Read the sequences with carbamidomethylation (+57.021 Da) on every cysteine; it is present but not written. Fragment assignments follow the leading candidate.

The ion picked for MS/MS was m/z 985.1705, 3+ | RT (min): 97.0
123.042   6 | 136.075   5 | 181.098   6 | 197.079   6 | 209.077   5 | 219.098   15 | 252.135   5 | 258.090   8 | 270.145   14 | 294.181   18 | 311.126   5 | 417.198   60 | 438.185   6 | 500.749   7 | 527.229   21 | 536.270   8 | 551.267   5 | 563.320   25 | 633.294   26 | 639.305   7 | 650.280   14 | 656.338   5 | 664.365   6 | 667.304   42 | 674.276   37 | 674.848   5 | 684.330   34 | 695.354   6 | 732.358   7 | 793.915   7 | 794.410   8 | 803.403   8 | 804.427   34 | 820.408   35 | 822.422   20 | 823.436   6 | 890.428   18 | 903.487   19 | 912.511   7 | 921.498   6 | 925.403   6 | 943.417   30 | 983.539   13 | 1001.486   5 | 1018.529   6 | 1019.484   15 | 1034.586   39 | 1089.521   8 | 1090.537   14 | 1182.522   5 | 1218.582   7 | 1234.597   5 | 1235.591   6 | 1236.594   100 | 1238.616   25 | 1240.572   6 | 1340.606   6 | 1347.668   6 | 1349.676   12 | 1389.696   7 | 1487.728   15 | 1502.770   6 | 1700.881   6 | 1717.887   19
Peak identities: y2 +AE at 219.10, y4 +PT at 417.20, y6 +PC at 674.28, y9 +PAT at 943.42, y12 +PPV at 1236.59, y13 +L at 1349.68, b7 at 684.33, b13 at 1234.60, y9-H2O at 925.40, y12-H2O at 1218.58, b7-NH3 at 667.30, b16-H2O at 1487.73, b18-NH3 at 1700.88, a7 at 656.34, int. PPG at 252.14, int. PC at 258.09, int. PAT at 270.15, int. PPV at 294.18, int. PATPC at 527.23, int. PPVPAT at 563.32, b13 isotope at 1235.59
First choice: LNDNGGLPPGEGLLGTVLPPVPATPCPTAE (confidence 0.90)
Modified residues: only the fixed ones
Molecular formula: C130H209N33O43S
Calculated monoisotopic mass: 2952.4903 Da
Share of listed intensity explained: 50%
Backbone bonds with an ion: 8 of 29
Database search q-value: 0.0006
Protein match: Neuronal-specific septin-3 (Septin3, Q9WU34)
Precursor neutral mass: 2952.490 Da
Residues the ladder does not order: L1-L7, P8-L13, L14-V17, P19-V21, P22-T24, P25-C26, P27-T28, A29-E30

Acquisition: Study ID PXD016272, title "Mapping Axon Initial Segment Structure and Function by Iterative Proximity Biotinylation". The sample was sourced from Rattus norvegicus. The sample: strain: Sprague-Dawley; material: primary hippocampal neurons; extract: streptavidin pull-down of biotinylated proteins. Enzyme used for proteolysis: trypsin. MS/MS fragmentation: HCD.